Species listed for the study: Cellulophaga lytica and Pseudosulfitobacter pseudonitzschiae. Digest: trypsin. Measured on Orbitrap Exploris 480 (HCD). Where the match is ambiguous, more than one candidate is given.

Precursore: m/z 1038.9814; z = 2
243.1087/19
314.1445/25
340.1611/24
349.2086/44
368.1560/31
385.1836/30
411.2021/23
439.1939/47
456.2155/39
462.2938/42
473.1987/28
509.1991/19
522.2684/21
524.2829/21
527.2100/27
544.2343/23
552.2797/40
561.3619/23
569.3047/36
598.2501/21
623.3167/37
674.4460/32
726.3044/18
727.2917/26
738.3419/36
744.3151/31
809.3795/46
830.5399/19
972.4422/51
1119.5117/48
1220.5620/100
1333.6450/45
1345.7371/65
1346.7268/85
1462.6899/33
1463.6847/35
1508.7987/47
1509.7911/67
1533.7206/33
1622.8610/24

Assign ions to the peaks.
{"internal-GAN": 243.1087, "b5": 473.1987, "y5": 522.2684, "b6-17": 527.2100, "b6": 544.2343, "b7-17": 598.2501, "y6": 623.3167, "b8-18": 726.3044, "b8-17": 727.2917, "y7": 738.3419, "b8": 744.3151, "y8": 809.3795, "y9": 972.4422, "y10": 1119.5117, "y11": 1220.5620, "y12": 1333.6450, "y13": 1462.6899, "y13+i": 1463.6847, "y14": 1533.7206}

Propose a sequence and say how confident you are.
TGANEAAEITFYADTNFGGK (0.99)

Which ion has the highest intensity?
Peak at m/z 1220.5620, assigned y11: the last 11 residues (TFYADTNFGGK), charge 1+.

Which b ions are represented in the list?
b5, b6 and b8.

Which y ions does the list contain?
y5, y6, y7, y8, y9, y10, y11, y12, y13 and y14.